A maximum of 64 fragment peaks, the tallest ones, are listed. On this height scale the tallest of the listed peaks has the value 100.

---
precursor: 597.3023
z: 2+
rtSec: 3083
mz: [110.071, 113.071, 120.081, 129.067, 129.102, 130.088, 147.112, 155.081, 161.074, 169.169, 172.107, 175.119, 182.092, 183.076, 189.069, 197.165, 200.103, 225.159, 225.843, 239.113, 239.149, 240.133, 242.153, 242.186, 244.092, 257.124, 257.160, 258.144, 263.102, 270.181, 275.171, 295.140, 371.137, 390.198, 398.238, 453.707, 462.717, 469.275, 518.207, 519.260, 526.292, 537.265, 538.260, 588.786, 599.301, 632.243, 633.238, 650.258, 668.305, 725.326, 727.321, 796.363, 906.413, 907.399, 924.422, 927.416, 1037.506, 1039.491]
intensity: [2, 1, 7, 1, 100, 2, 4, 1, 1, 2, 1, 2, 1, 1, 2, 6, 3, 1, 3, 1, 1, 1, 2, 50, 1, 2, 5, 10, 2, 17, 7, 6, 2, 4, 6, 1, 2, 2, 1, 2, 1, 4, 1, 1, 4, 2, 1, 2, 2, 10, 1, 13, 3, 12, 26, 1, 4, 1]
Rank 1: [+57.0215]-VIQAGMFDQK, probability 80%
Observed mass: 1192.590 Da
Fragment assignments:
120.08  imm F
129.07  int(AG)
129.10  a1
130.09  y1-NH3
147.11  y1
161.07  int(GM-CO)
172.11  int(QA-CO)
189.07  int(GM)
200.10  int(QA)
242.19  a2
244.09  int(DQ)
257.12  int(QAG)
257.16  y2-H2O
258.14  y2-NH3
263.10  int(FD)
270.18  b2
275.17  y2
390.20  y3
398.24  b3
453.71  y8-H2O++
462.72  y8++
469.28  b4
519.26  y9++
526.29  b5
537.27  y4
588.79  prec-NH3++
668.31  y5
725.33  y6
796.36  y7
906.41  y8-H2O
907.40  y8-NH3
924.42  y8
1037.51  y9

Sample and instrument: This sample is of Homo sapiens origin. Recorded for this sample: strain: Expi293F; material: purified recombinant PBAF complex bound to acetylated nucleosome; treatment: DSS cross-linking with ADP-BeF3. Enzymatic digestion was performed using trypsin. Acquisition: HCD on Q Exactive.